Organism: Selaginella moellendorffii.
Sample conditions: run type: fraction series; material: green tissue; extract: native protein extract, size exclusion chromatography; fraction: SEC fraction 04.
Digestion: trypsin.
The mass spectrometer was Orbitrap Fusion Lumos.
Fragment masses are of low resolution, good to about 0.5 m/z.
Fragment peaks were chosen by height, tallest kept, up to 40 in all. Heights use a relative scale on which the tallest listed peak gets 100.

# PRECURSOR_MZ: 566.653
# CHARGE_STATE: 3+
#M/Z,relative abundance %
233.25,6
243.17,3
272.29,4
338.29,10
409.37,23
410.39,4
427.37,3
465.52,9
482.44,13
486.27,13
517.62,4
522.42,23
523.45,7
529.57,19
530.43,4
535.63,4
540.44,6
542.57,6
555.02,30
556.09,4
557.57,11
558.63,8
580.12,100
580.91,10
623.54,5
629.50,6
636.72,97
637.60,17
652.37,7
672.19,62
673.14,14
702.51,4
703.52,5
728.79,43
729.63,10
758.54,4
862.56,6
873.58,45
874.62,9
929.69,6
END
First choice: ELLALTKPGGGESGQIK
How sure: 90%
PTMs: none; Explained intensity: 63%; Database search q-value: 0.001; Order not shown by the fragments: E1-L2, P8-K17
Assigned peaks:
| m/z | ion |
|---|---|
| 465.52 | y10++ |
| 529.57 | y11++ |
| 580.12 | y12++ |
| 636.72 | y13++ |
| 672.19 | y14++ |
| 728.79 | y15++ |
| 486.27 | y15+++ |
| 540.44 | b5+ |
| 338.29 | b3-H2O+ |
| 409.37 | b4-H2O+ |
| 522.42 | b5-H2O+ |
| 410.39 | b4-H2O+ iso1 |
| 523.45 | b5-H2O+ iso1 |